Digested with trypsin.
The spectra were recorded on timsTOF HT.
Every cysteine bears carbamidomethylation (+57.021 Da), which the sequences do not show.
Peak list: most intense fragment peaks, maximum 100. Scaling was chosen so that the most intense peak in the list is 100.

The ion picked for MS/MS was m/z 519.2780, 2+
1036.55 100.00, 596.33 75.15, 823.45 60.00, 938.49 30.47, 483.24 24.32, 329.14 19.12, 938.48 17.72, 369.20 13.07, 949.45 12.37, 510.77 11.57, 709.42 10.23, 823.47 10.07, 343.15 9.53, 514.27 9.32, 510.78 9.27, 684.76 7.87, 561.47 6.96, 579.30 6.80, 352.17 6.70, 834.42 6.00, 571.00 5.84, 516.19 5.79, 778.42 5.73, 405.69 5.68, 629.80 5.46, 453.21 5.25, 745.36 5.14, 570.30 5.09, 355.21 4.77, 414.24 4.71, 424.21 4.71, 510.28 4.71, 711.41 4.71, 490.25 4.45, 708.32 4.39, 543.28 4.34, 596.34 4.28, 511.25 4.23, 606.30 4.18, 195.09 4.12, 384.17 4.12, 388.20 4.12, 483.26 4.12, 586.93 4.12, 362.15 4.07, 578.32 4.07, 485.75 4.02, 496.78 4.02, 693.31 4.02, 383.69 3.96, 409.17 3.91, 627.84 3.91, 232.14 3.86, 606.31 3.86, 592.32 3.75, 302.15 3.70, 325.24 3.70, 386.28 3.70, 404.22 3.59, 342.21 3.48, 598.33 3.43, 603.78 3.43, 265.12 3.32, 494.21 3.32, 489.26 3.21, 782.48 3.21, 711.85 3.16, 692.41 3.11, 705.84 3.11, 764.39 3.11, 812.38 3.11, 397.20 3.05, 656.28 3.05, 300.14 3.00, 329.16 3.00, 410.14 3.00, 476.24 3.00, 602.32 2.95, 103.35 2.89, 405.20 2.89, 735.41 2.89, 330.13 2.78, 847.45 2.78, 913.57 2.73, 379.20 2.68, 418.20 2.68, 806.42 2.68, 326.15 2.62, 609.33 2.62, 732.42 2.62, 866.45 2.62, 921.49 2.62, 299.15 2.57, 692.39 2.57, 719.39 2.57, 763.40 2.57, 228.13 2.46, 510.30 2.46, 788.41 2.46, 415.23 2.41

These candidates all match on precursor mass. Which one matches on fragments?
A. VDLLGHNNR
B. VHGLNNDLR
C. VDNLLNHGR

C fits best.

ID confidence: 99%
Ion assignments: y2 +GR = 232.14; y3 +H = 369.20; y4 +N = 483.24; y5 +L = 596.33; y6 +L = 709.42; y6^2 = 355.21; y7 +N = 823.45; y8 +D = 938.48; b3 +VDN = 329.14; b7 = 806.42; y3-17 = 352.17; y5-17 = 579.30; y6-17 = 692.39; b4-18 = 424.21; b7-18 = 788.41; a7 = 778.42; precursor-18^2 = 510.28; precursor-17^2 = 510.77